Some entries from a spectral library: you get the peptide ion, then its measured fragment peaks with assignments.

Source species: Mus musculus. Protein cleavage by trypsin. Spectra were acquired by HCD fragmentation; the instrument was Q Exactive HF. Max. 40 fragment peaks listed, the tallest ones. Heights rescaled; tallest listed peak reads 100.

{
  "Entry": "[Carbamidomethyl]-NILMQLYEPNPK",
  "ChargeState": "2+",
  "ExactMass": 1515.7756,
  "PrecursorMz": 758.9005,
  "masses": [144.077, 147.113, 169.097, 172.072, 175.119, 198.059, 217.134, 240.134, 244.166, 245.129, 257.161, 262.058, 279.083, 285.155, 286.122, 299.062, 305.053, 305.074, 313.155, 316.166, 332.110, 350.121, 359.030, 360.028, 366.147, 398.239, 410.207, 415.038, 455.262, 477.741, 481.245, 566.249, 695.320, 716.058, 747.370, 860.453, 890.489, 988.520, 1119.552, 1232.628],
  "heights": [10, 8, 15, 7, 6, 13, 22, 9, 11, 51, 58, 8, 40, 35, 13, 29, 36, 6, 25, 14, 6, 53, 13, 6, 7, 13, 100, 6, 35, 6, 66, 8, 7, 17, 9, 9, 9, 6, 13, 21],
  "label": ["a1", "y1", "", "b1", "", "", "", "", "y2", "", "a2", "", "", "b2", "", "", "", "", "", "", "", "", "", "", "", "b3", "", "", "y4", "", "", "", "", "", "y6", "y7", "", "y8", "y9", "y10"]
}
Confidence in the match: 0.85

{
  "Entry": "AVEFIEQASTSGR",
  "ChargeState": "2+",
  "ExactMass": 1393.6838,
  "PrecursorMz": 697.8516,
  "masses": [143.118, 147.113, 171.113, 178.053, 183.149, 210.025, 211.144, 221.084, 225.043, 228.098, 239.095, 248.070, 281.113, 295.103, 299.061, 300.155, 305.052, 305.074, 305.091, 369.122, 390.180, 418.175, 424.218, 507.253, 552.806, 561.813, 578.289, 601.311, 619.320, 680.342, 706.348, 722.783, 722.856, 811.431, 835.391, 912.481, 948.474, 1095.543, 1122.613, 1224.584],
  "heights": [68, 26, 58, 44, 18, 34, 20, 19, 16, 17, 32, 17, 19, 22, 21, 45, 80, 23, 77, 20, 43, 31, 18, 32, 24, 55, 36, 15, 27, 22, 49, 43, 19, 20, 100, 63, 45, 50, 26, 31],
  "label": ["a2", "", "b2", "", "", "", "", "", "", "", "", "", "", "", "", "b3", "", "", "", "", "", "", "", "y5", "", "", "y6", "", "", "", "y7", "", "", "", "y8", "", "y9", "y10", "", "y11"]
}
Confidence in the match: 0.99

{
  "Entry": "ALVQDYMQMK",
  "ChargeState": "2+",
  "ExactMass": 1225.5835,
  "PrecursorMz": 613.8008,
  "masses": [147.113, 157.134, 171.113, 175.119, 185.129, 185.165, 201.124, 216.098, 228.134, 244.093, 278.153, 279.098, 284.198, 300.192, 301.060, 305.046, 305.069, 343.161, 355.069, 356.070, 357.068, 359.067, 388.202, 389.185, 406.213, 463.199, 521.171, 521.739, 537.255, 538.197, 649.230, 658.418, 700.319, 718.921, 718.995, 815.342, 925.387, 926.377, 943.403, 1042.477],
  "heights": [21, 96, 8, 9, 100, 16, 16, 7, 20, 10, 15, 9, 10, 8, 9, 19, 31, 8, 14, 18, 32, 9, 14, 17, 16, 18, 10, 7, 26, 18, 7, 8, 37, 19, 12, 68, 12, 45, 61, 35],
  "label": ["y1", "a2", "", "", "b2", "", "", "QD-CO internal", "VQ internal", "QD internal", "y2", "DY internal", "b3", "", "", "", "", "VQD internal", "", "", "", "", "y3-H2O", "y3-NH3", "y3", "y7-H2O^2", "", "y8^2", "y4", "QDYM internal", "", "", "y5", "", "", "y6", "y7-H2O", "y7-NH3", "y7", "y8"]
}
Confidence in the match: 0.99

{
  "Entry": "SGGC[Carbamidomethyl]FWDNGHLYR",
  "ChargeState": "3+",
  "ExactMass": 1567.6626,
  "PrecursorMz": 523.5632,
  "masses": [145.061, 159.092, 175.087, 175.119, 197.129, 201.033, 202.083, 210.127, 210.140, 218.060, 219.109, 263.139, 274.119, 275.081, 280.112, 288.203, 306.161, 334.155, 338.183, 380.198, 392.709, 437.713, 450.240, 451.267, 466.262, 530.753, 534.268, 588.326, 604.286, 619.358, 645.348, 647.352, 669.385, 756.416, 759.391, 778.345, 784.410, 874.418, 1060.496, 1207.565],
  "heights": [23, 15, 14, 12, 5, 5, 6, 5, 14, 12, 11, 100, 5, 10, 13, 9, 9, 6, 15, 8, 8, 8, 7, 13, 6, 17, 6, 8, 10, 9, 13, 27, 8, 25, 23, 5, 71, 41, 19, 5],
  "label": ["b2", "imm(W)", "", "y1", "", "", "b3", "", "", "", "", "", "", "GGC[Carbamidomethyl] internal", "", "", "", "", "y2", "y6^2", "", "y7^2", "", "y3", "", "y8^2", "", "y4", "y9^2", "", "y5", "", "", "", "y6", "", "", "y7", "y8", "y9"]
}
Confidence in the match: 0.99